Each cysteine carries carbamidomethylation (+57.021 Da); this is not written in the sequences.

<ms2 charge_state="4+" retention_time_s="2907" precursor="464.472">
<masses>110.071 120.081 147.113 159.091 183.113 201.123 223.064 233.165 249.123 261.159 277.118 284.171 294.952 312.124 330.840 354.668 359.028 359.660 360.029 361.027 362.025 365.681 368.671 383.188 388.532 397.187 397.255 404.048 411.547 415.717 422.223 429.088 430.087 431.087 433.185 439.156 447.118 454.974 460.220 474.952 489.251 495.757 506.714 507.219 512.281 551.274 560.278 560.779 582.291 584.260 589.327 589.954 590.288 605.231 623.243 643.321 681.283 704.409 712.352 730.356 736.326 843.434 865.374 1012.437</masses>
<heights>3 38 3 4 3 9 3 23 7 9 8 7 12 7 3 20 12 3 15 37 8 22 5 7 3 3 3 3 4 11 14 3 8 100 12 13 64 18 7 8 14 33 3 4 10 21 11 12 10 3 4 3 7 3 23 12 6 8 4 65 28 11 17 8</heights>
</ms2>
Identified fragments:
  147.11 y1+ +K
  284.17 y2+ +H
  397.26 y3+ +L
  512.28 y4+ +D
  643.32 y5+ +M
  730.36 y6+ +S
  365.68 y6++
  843.43 y7+ +I
  422.22 y7++
  495.76 y8++ +F
  330.84 y8+++
  560.28 y9++ +E
  411.55 y10+++ +L
  589.95 y15+++
  623.24 b6+
  312.12 b6++
  736.33 b7+ +L
  368.67 b7++
  865.37 b8+ +E
  433.19 b8++
  1012.44 b9+ +F
  506.71 b9++
  712.35 y6-H2O+
  551.27 y9-H2O++
  605.23 b6-H2O+
  359.66 b7-H2O++
  460.22 precursor-NH3++++
  183.11 int(IS-H2O)
  201.12 int(IS)
  233.17 int(FI-CO)
  249.12 int(EF-CO)
  261.16 int(FI)
  277.12 int(EF)
  439.16 int(HEGD)
  110.07 H immonium
  120.08 F immonium
  507.22 b9++ isotope
  560.78 y9++ isotope
  590.29 y15+++ isotope
Top candidate: SPHEGDLEFISMDLHK
Reliability: 99%
Theoretical neutral mass: 1853.8618 Da | Backbone bonds with an ion: 11 of 15 | From protein: Serine/threonine-protein kinase VRK3 (VRK3, Q8IV63) | Protein positions: 348-363 | Observed mass: 1853.859 Da

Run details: The sample was obtained from Homo sapiens. The sample was digested using trypsin. Fragmentation = HCD.